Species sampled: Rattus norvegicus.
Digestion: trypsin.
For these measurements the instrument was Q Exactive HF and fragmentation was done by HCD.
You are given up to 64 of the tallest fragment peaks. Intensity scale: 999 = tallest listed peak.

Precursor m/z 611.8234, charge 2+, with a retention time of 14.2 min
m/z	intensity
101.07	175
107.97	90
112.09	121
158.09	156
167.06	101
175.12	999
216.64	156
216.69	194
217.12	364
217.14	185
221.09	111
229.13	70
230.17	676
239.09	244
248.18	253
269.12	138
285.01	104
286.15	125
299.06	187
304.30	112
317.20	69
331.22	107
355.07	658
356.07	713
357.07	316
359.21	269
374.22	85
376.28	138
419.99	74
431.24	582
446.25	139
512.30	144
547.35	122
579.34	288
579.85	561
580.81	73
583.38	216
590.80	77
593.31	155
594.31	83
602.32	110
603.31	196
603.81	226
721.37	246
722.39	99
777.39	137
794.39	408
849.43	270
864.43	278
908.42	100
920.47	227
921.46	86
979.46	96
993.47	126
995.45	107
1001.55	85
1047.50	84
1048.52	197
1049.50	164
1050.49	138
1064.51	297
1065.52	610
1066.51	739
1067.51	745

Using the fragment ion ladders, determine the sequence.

Precursor: m/z 611.8234; charge: 2+; neutral mass: 1221.632 Da.

y ladder from the C-terminus, baseline water + proton = 19.018:
y1 175.12: +156.10 = R
y3 374.22: +199.10 = a gap that fits A + Q (order open)
y 777.39: +403.17 = unidentified residues
y 864.43: +87.04 = S
From the last y ion to the whole peptide (MH+): 358.21 = E with the terminal +229.16

The b ladder begins at 1.007 (a proton) and is read from the N-terminus:
b1 359.21: +358.20 = E with the terminal +229.16
b2 446.25: +87.04 = S
b3 593.31: +147.06 = F
b4 721.37: +128.06 = Q
b5 849.43: +128.06 = Q
b6 920.47: +71.04 = A
b7 1048.52: +128.05 = Q
Step from the final b ion to the whole peptide (MH+ - H2O): 156.11 = R

The matched peptide is [+229.1629]-ESFQQAQR, calculated mass 1221.630 Da.

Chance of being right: 99%
Matched peaks: y1 175.12, y3 374.22, y6 777.39, y7 864.43, b1 359.21, b2 446.25, b3 593.31, b4 721.37, b5 849.43, b6 920.47, b7 1048.52, y1-NH3 158.09, y2-NH3 286.15, a1 331.22, parent-NH3^2 603.31, imm(Q) 101.07, imm(R-NH3) 112.09, whole tag 230.17